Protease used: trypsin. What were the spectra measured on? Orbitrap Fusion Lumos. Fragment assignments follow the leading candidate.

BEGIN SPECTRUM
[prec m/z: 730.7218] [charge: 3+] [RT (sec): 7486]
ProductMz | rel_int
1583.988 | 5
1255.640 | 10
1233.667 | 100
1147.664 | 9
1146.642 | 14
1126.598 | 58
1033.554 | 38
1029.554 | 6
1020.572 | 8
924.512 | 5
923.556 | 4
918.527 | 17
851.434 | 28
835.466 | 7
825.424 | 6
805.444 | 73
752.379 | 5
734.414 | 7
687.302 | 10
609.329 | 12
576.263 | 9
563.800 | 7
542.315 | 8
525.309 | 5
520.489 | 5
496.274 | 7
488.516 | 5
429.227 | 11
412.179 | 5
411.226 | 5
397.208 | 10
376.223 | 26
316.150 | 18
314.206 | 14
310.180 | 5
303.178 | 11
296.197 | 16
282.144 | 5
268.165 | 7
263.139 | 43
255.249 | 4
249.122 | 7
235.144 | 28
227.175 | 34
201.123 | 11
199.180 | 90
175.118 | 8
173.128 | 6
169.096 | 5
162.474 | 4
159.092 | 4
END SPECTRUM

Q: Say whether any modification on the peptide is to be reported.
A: No, nothing to report.

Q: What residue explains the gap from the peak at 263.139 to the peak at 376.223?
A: The two peaks differ by 113.084; this matches leucine or isoleucine (L/I), residue mass 113.084.

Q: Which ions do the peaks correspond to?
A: y1 175.118, a2 235.144, b2 263.139, b3 376.223, y10 2+ 563.800, PTTFE internal 576.263, y6 734.414, y13 2+ 752.379, y7 835.466, y15 2+ 851.434, y9 1029.554, y10 1126.598, y11 1255.640

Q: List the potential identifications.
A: YVIIPTTFEPGHTGEFLLR
Confidence: very strong, 99%

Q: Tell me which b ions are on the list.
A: b2 and b3.

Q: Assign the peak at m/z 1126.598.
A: The identity of the m/z 1126.598 peak is y10: the last 10 residues (PGHTGEFLLR), charge 1+.

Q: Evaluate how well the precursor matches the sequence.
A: Error in ppm: -3.9 (calculated m/z 730.7246).

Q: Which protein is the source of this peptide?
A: Calpain-5 (CAPN5, O15484), residues 468 to 486.